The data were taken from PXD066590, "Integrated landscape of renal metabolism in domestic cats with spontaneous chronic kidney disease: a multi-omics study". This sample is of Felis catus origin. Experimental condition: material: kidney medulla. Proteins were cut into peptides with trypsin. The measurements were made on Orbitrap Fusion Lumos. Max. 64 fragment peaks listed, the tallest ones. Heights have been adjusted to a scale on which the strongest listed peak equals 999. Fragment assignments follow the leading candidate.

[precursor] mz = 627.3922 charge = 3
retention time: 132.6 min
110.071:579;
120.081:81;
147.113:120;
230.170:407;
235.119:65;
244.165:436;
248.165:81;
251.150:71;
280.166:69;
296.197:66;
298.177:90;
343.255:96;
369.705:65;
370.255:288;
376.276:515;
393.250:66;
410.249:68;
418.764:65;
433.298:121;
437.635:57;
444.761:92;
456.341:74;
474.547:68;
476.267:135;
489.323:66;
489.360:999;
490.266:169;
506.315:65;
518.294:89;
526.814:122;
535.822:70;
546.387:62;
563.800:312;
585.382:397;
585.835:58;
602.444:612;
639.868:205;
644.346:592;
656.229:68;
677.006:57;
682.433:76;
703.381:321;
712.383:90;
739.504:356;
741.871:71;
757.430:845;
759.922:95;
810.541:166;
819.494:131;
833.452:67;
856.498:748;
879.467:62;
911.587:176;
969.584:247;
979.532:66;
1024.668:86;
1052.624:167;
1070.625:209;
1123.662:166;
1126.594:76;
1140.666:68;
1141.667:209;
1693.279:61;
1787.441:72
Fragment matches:
mz,ion
110.071,Imm-H
230.170,tag ion
251.150,int. HI
343.255,b1
370.255,y4 2+
376.276,y1
489.360,y2
602.444,y3
639.868,b10 2+
644.346,b4
739.504,y4
757.430,b5
810.541,y5
856.498,b6
911.587,y6
969.584,b7
1024.668,y7
1052.624,b8-H2O
1070.625,b8
1123.662,b9-H2O
1141.667,b9
Match: (tmt)-IGEDIVITAHILK(tmt) (99%)
Mods: a TMT 6/10/11-plex tag on the N-terminus and a TMT 6/10/11-plex tag on K13
Matched intensity: 63%
Cleavages seen: 10 of 12
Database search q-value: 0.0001
Protein: Thioesterase domain-containing protein (ACOT13, A0ABI7ZDU6)
Neutral mass: 1879.155 Da
Residues the ladder does not order: G2-D4